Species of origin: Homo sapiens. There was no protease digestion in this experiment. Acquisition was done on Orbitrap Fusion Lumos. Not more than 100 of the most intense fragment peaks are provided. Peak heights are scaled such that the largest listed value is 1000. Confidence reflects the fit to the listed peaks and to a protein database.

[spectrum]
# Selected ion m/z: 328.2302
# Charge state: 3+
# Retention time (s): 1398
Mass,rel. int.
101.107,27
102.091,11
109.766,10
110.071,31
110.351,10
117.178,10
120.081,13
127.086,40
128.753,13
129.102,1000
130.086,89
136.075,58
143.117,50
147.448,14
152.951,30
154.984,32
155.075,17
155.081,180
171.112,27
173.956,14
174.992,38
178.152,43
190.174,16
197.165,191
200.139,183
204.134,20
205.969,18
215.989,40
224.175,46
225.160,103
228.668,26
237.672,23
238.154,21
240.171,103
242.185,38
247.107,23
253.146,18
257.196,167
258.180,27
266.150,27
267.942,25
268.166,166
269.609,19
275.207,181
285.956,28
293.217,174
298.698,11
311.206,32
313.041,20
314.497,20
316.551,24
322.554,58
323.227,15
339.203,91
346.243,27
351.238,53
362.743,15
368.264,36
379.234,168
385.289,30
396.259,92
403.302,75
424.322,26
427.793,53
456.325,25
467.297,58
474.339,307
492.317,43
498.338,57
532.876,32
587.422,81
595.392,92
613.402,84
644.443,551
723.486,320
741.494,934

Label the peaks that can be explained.
275.207 y2 +KK | 403.302 y3 +K | 474.339 y4 +A | 237.672 y4²⁺ | 587.422 y5 +I | 644.443 y6 +G | 741.494 y7 +P | 427.793 y8²⁺ +L | 242.185 b2 +KL | 396.259 b4 +PG | 129.102 y1-H2O | 130.086 y1-NH3 | 257.196 y2-H2O | 258.180 y2-NH3 | 385.289 y3-H2O | 456.325 y4-H2O | 224.175 b2-H2O | 225.160 b2-NH3 | 379.234 b4-NH3 | 492.317 b5-NH3 | 101.107 a1 | 368.264 a4 | 322.554 prec-NH3³⁺ | 127.086 PG-CO internal | 143.117 GI-CO internal | 155.081 PG internal | 171.112 GI internal | 200.139 AK internal | 268.166 LPG internal | 339.203 PGIA internal | 467.297 PGIAK internal | 595.392 PGIAKK internal

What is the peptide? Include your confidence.
KLPGIAKKK
Match confidence: 0.99

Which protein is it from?
Reticulon-3 (RTN3, O95197), residues 1022 to 1030.